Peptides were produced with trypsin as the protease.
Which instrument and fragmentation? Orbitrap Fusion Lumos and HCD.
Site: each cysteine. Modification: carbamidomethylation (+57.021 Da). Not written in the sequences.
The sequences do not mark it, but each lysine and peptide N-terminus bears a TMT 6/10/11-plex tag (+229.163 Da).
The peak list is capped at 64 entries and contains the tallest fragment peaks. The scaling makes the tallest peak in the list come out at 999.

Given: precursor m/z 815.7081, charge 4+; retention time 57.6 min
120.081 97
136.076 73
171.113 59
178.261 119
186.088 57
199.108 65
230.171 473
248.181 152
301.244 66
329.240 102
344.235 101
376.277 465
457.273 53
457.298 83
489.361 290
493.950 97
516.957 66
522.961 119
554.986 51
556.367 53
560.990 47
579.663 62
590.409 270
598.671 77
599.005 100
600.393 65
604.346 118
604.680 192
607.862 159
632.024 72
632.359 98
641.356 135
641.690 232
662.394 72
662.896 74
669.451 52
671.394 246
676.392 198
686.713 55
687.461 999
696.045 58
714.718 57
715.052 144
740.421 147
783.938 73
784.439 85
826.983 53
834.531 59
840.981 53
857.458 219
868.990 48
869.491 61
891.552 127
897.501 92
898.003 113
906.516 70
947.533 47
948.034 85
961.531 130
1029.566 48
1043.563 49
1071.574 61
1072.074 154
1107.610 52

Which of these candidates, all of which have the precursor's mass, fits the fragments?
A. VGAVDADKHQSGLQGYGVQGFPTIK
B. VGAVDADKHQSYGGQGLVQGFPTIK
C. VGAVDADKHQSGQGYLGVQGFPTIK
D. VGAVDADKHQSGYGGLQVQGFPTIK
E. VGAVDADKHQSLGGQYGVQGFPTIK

Candidate E. The counts of b and y ions that match are 24 for A, 20 for B, 20 for C, 20 for D and 26 for E.

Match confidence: almost certain, 99%
Annotated peaks:
mz,ion
120.081,immonium F
136.076,immonium Y
171.113,internal-AV
186.088,internal-GQ
199.108,internal-PT
230.171,intact tag
301.244,a1+
329.240,b1+
344.235,y4++
376.277,y1+
457.298,b3+
489.361,y2+
493.950,b10+++
522.961,b11+++
556.367,b4+
579.663,b13+++
590.409,y3+
598.671,b14+++
599.005,b14+++ isotope
607.862,b8++
641.356,b15+++
641.690,b15+++ isotope
669.451,y4-H2O+
671.394,b5+
676.392,b9++
687.461,y4+
714.718,b17+++
715.052,b17+++ isotope
740.421,b10++
783.938,b11++
784.439,b11++ isotope
834.531,y5+
857.458,b7+
868.990,b13++
869.491,b13++ isotope
891.552,y6+
897.501,b14++
898.003,b14++ isotope
961.531,b15++
1071.574,b17++
1072.074,b17++ isotope